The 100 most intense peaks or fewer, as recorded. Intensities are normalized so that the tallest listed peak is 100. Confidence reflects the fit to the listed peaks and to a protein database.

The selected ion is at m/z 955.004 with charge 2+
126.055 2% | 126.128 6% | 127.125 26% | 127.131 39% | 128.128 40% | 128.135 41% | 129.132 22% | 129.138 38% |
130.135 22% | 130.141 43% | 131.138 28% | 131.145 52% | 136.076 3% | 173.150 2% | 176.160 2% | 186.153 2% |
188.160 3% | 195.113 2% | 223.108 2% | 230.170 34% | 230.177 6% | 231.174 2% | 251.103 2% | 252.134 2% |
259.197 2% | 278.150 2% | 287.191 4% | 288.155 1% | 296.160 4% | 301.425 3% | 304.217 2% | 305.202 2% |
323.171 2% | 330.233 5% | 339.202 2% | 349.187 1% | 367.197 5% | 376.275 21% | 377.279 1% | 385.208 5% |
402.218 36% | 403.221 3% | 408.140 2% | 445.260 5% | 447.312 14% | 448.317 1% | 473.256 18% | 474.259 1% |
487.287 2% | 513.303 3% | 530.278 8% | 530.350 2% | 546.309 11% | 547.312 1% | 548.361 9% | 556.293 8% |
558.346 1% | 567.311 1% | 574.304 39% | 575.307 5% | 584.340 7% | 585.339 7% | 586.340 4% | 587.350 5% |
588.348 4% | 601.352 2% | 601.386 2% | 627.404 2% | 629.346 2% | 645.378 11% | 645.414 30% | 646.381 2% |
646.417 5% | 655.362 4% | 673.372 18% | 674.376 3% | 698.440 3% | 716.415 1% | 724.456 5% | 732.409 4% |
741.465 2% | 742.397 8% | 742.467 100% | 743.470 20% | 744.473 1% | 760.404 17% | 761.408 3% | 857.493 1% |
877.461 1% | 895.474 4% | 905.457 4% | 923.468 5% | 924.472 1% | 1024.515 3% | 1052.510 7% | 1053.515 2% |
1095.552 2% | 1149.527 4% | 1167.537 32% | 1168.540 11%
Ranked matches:
- [TMT6plex]-GDATVSYEDPPTAK[TMT6plex] [99%]
Mods: a TMT 6/10/11-plex tag on the N-terminus and a TMT 6/10/11-plex tag on K14
Monoisotopic mass: 1907.9882 Da
Backbone bonds with an ion: 13 of 13
Protein match: RNA-binding protein EWS (Ewsr1, Q61545)
Residues: 410-423
Organism: Mus musculus
Order not fixed by the main ion series: none
Matched peaks:
y5 742.467
tag reporter 131.145
tag reporter 130.141
tag reporter 128.135
tag reporter 128.128
tag reporter 127.131
b4 574.304
tag reporter 129.138
b2 402.218
whole tag 230.170
b9 1167.537
y4 645.414
tag reporter 131.138
tag reporter 127.125
tag reporter 130.135
tag reporter 129.132
y1 376.275
y5 M+1 743.470
b5 673.372
b3 473.256
b6 760.404
y2 447.312
a5 645.378
a4 546.309
b9 M+1 1168.540
y3 548.361
b4-H2O 556.293
b6-H2O 742.397
b8 1052.510
tag reporter 126.128
y4 M+1 646.417
b4 M+1 575.307
y5-H2O 724.456
int PPTA 367.197
a3 445.260
b7 923.468
b7-H2O 905.457
b1 287.191
b5-H2O 655.362
a7 895.474
int PPT 296.160
b9-H2O 1149.527
a6 732.409
b5 M+1 674.376
b6 M+1 761.408
b2 M+1 403.221
a8 1024.515
imm(Y) 136.076
int SY-CO 223.108
y3-H2O 530.350
y4-H2O 627.404
b8 M+1 1053.515
int PP 195.113
a1 259.197
whole tag M+1 231.174
a5 M+1 646.381
int YED 408.140
int SY 251.103
int PPT-H2O 278.150
a4 M+1 547.312
b3 M+1 474.259
y6 857.493
y5 M+2 744.473
int TVS 288.155
y1 M+1 377.279
y2 M+1 448.317
b7 M+1 924.472

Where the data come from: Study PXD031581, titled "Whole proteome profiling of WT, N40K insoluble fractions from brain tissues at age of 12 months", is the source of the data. Sample from Mus musculus. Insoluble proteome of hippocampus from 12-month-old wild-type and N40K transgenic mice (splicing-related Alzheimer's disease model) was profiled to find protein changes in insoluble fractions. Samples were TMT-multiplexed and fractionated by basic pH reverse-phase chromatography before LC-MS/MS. The sample: run type: fraction series; material: hippocampus; time: 12 months of age; extract: RIPA-insoluble fraction (8 M urea, 2% SDS); tmt mix: wild type and N40K transgenic; fraction: 25. For digestion, trypsin was used. Instrument: Q Exactive HF; fragmentation: HCD.